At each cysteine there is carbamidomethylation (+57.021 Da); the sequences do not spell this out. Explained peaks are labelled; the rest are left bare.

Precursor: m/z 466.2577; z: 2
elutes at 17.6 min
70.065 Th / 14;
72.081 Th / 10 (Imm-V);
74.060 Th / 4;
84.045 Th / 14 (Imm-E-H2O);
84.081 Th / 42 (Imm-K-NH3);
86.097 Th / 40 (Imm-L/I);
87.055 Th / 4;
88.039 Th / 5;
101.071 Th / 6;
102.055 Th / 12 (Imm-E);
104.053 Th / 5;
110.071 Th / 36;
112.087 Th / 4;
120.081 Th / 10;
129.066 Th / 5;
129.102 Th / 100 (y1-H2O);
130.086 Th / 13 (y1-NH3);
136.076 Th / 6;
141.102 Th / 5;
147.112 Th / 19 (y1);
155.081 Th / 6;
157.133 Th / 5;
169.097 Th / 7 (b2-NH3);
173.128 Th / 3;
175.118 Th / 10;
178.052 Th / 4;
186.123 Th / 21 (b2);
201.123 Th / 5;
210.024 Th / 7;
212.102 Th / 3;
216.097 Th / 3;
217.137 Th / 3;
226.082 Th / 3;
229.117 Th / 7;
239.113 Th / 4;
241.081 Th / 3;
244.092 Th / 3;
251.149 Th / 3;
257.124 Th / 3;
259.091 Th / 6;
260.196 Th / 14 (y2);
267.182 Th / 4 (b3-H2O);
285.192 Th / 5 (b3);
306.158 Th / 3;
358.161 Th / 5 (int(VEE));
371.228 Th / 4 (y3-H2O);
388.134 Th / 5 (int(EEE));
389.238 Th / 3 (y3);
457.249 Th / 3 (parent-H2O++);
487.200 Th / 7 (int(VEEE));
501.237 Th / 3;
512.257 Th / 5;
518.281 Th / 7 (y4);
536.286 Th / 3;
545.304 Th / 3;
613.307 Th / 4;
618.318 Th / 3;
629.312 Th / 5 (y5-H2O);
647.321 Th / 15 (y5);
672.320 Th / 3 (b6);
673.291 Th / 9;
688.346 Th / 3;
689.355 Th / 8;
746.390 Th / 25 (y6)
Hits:
1. GKVEEELK - high, 99%
PTMs: none
Elemental formula: C40H70N10O15
Theoretical neutral mass: 930.5022 Da
Error: -1.5 ppm
Share of listed intensity explained: 63%
Cleavages seen: 6 of 7
Organism: Mytilus edulis
Precursor neutral mass: 930.501 Da
Order taken from the database: G1-K2

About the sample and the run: Source species: Mytilus edulis. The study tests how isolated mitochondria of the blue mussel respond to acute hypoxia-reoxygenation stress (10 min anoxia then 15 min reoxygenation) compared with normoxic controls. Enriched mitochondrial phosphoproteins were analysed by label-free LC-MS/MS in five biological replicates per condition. Conditions of this sample: material: digestive gland mitochondria; extract: phosphoprotein enrichment; treatment: hypoxia-reoxygenation (10 min anoxia, 15 min reoxygenation). Cleaved with trypsin. Instrument | Q Exactive.